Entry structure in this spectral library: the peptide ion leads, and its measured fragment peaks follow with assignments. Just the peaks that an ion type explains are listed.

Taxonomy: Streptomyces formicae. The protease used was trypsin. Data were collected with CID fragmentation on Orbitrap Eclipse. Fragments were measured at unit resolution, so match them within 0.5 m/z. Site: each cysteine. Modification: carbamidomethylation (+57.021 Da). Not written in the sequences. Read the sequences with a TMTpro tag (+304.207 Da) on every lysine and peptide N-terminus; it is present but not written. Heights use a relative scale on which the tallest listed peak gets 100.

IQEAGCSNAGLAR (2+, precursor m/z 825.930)
peak_mz 390.30 | int 18 | label a1
peak_mz 416.28 | int 4 | label y4
peak_mz 418.26 | int 43 | label b1
peak_mz 487.27 | int 6 | label y5
peak_mz 518.33 | int 4 | label a2
peak_mz 546.32 | int 22 | label b2
peak_mz 601.33 | int 8 | label y6
peak_mz 647.45 | int 6 | label a3
peak_mz 675.43 | int 39 | label b3
peak_mz 688.35 | int 9 | label y7
peak_mz 746.45 | int 23 | label b4
peak_mz 803.45 | int 10 | label b5
peak_mz 817.38 | int 43 | label precursor-H2O 2+
peak_mz 848.45 | int 9 | label y8
peak_mz 905.39 | int 30 | label y9
peak_mz 906.32 | int 5 | label y9 M+1
peak_mz 963.50 | int 11 | label b6
peak_mz 976.47 | int 52 | label y10
peak_mz 1050.42 | int 6 | label b7
peak_mz 1105.47 | int 35 | label y11
peak_mz 1106.50 | int 5 | label y11 M+1
peak_mz 1164.55 | int 6 | label b8
peak_mz 1215.52 | int 7 | label y12-H2O
peak_mz 1216.55 | int 19 | label y12-NH3
peak_mz 1233.60 | int 100 | label y12
peak_mz 1234.57 | int 17 | label y12 M+1
peak_mz 1292.58 | int 7 | label b10
peak_mz 1405.72 | int 10 | label b11
peak_mz 1476.73 | int 16 | label b12
peak_mz 1477.65 | int 4 | label b12 M+1
P(correct): 0.99

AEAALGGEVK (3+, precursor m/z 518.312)
peak_mz 397.27 | int 7 | label y5 2+
peak_mz 437.68 | int 13 | label b7 2+
peak_mz 451.31 | int 100 | label y1
peak_mz 452.29 | int 27 | label y1 M+1
peak_mz 502.21 | int 54 | label b8 2+
peak_mz 550.44 | int 38 | label y2
peak_mz 551.74 | int 56 | label b9 2+
peak_mz 647.34 | int 9 | label b4
peak_mz 648.38 | int 5 | label b4 M+1
peak_mz 760.43 | int 10 | label b5
peak_mz 817.45 | int 4 | label b6
peak_mz 818.44 | int 3 | label b6 M+1
peak_mz 906.48 | int 3 | label y6
P(correct): 0.99

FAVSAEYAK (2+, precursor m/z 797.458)
peak_mz 424.25 | int 10 | label a1
peak_mz 451.31 | int 43 | label y1
peak_mz 452.30 | int 60 | label b1
peak_mz 522.40 | int 26 | label y2
peak_mz 523.40 | int 51 | label b2
peak_mz 594.42 | int 9 | label a3
peak_mz 622.37 | int 82 | label b3
peak_mz 685.43 | int 61 | label y3
peak_mz 686.32 | int 18 | label y3 M+1
peak_mz 709.45 | int 18 | label b4
peak_mz 788.40 | int 33 | label precursor-H2O 2+
peak_mz 814.47 | int 19 | label y4
peak_mz 885.50 | int 17 | label y5
peak_mz 909.52 | int 48 | label b6
peak_mz 954.48 | int 5 | label y6-H2O
peak_mz 972.54 | int 100 | label y6
peak_mz 973.56 | int 15 | label y6 M+1
peak_mz 1071.58 | int 37 | label y7
peak_mz 1142.68 | int 75 | label y8
P(correct): 0.99

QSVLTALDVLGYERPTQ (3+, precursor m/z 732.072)
peak_mz 345.17 | int 24 | label y3
peak_mz 501.26 | int 17 | label y4
peak_mz 566.80 | int 9 | label b8 2+
peak_mz 616.34 | int 45 | label b9 2+
peak_mz 619.32 | int 6 | label b3
peak_mz 630.32 | int 11 | label y5
peak_mz 701.42 | int 22 | label b11 2+
peak_mz 714.38 | int 31 | label b4-H2O
peak_mz 783.44 | int 13 | label b12 2+
peak_mz 793.42 | int 18 | label y6
peak_mz 794.47 | int 9 | label y6 M+1
peak_mz 850.44 | int 38 | label y7
peak_mz 851.45 | int 19 | label y7 M+1
peak_mz 925.97 | int 100 | label b14 2+
peak_mz 963.46 | int 9 | label y8
P(correct): 0.99